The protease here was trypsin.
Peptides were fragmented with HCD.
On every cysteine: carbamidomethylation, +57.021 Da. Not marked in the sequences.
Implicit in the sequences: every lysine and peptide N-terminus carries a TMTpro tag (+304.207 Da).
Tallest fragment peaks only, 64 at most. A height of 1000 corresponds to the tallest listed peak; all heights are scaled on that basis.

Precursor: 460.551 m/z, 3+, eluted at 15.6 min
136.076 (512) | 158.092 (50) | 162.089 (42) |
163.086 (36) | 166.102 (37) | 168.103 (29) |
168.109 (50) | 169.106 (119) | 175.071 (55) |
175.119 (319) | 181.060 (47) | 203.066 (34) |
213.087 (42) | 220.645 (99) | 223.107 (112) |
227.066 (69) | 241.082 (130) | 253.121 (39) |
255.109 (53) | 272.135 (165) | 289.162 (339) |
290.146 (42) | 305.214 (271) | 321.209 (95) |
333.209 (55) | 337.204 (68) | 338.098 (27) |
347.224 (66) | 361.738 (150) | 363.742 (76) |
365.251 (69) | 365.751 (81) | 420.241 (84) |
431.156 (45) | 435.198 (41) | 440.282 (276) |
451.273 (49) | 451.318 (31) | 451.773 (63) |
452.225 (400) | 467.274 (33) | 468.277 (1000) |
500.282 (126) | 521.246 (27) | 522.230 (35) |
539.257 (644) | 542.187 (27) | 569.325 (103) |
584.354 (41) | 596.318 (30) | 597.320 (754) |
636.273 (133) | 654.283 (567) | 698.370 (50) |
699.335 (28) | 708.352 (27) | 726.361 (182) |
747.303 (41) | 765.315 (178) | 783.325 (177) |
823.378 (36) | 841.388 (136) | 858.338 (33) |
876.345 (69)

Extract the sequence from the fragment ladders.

A neutral mass of 1378.631 Da follows from the precursor at m/z 460.551 with charge 3+.

Stepping through the y ions from the C-terminus, beginning from water plus a proton (19.018):
y1 175.119: +156.101 = R
y2 289.162: +114.043 = N
y3 452.225: +163.063 = Y
y4 539.257: +87.032 = S
y5 654.283: +115.026 = D
y6 783.325: +129.042 = E
Subtract the last y ion from the whole peptide (MH+): 596.31 = possibly E + Y, after taking off the terminal +304.21

The b ladder begins at 1.007 (a proton) and is read from the N-terminus:
b1 468.277: +467.270 = Y with the terminal +304.21
b2 597.320: +129.043 = E
b3 726.361: +129.041 = E
b4 841.388: +115.027 = D

The spectrum is assigned to YEEDSYNR, calculated mass 1378.633 Da.

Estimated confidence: almost certain, 99%
Labelled peaks: 468.277 b1, 597.320 b2, 539.257 y4, 654.283 y5, 136.076 immonium Y, 452.225 y3, 289.162 y2, 175.119 y1, 440.282 a1, 305.214 whole tag, 726.361 b3, 765.315 y6-H2O, 783.325 y6, 272.135 y2-NH3, 841.388 b4, 636.273 y5-H2O, 569.325 a2, 175.071 internal DS-CO, 158.092 y1-NH3, 698.370 a3, 435.198 y3-NH3, 823.378 b4-H2O, 522.230 y4-NH3, 203.066 internal DS, 708.352 b3-H2O, 521.246 y4-H2O